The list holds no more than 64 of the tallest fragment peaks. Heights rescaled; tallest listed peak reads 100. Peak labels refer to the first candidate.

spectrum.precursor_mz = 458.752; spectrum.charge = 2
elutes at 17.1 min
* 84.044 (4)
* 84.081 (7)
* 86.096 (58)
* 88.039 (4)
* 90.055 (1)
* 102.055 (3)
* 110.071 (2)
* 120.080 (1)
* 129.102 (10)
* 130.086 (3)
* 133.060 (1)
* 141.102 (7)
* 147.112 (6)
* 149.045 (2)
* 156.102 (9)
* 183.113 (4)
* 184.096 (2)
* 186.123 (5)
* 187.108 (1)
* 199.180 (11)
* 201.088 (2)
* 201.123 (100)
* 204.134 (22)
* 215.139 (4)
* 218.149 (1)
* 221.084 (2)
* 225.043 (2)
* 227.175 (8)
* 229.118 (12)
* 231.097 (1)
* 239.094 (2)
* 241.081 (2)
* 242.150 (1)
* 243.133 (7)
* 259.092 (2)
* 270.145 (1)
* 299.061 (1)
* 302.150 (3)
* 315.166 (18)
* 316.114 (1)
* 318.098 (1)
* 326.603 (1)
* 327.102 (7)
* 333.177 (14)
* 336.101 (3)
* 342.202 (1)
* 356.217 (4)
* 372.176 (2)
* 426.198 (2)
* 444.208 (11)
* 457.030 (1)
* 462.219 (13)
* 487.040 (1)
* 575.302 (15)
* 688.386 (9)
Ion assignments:
y1 147.112
y4 462.219
y5 575.302
y6 688.386
b2 229.118
b3 342.202
y1-H2O 129.102
y1-NH3 130.086
y4-H2O 444.208
a1 102.055
a2 201.123
internal IL-CO 199.180
internal AE 201.088
internal IL 227.175
internal AED 316.114
immonium E-H2O 84.044
immonium K-NH3 84.081
immonium L/I 86.096
immonium D 88.039
Peptide: EVILAEDK
Probability: 0.65
Close rivals: VLELEGEK [0.10]; EVILEADK [0.05]
Observed mass: 915.489 Da

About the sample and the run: The sample derives from Homo sapiens. Recorded for this sample: material: conditioned medium; strain: leader subpopulation. Peptides were produced with trypsin as the protease. Tandem mass spectra were obtained on Thermo Orbitrap Fusion Lumos Tribrid by means of HCD fragmentation.